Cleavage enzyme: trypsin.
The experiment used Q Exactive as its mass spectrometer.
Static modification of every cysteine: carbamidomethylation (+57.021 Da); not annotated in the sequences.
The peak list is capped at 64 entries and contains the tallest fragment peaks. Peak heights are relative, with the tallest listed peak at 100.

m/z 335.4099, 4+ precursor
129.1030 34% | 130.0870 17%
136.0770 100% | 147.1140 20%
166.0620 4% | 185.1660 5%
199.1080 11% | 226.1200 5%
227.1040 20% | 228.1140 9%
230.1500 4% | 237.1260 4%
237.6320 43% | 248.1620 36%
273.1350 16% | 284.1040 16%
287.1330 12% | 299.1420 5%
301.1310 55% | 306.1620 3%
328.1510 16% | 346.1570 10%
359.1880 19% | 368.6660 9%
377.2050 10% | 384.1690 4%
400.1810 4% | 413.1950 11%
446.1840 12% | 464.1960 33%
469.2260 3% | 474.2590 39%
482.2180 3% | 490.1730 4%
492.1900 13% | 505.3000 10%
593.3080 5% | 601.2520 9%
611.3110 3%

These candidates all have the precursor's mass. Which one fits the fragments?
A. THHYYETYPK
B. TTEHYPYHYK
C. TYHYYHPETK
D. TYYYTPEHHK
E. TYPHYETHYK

Result: C, TYHYYHPETK.

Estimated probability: 99%
What each peak is:
129.1030  y(1)-H2O
130.0870  y(1)-NH3
136.0770  imm(Y)
147.1140  y(1)
199.1080  internal-PE-CO
227.1040  internal-PE
230.1500  y(2)-H2O
237.1260  a(2)
237.6320  y(4)++
248.1620  y(2)
273.1350  internal-YH-CO
301.1310  internal-YH
306.1620  y(5)++
328.1510  internal-PET
377.2050  y(3)
384.1690  b(3)-H2O
413.1950  y(9)+++
464.1960  internal-YHY
469.2260  y(7)++
474.2590  y(4)
593.3080  y(5)-H2O
601.2520  internal-HYYH
611.3110  y(5)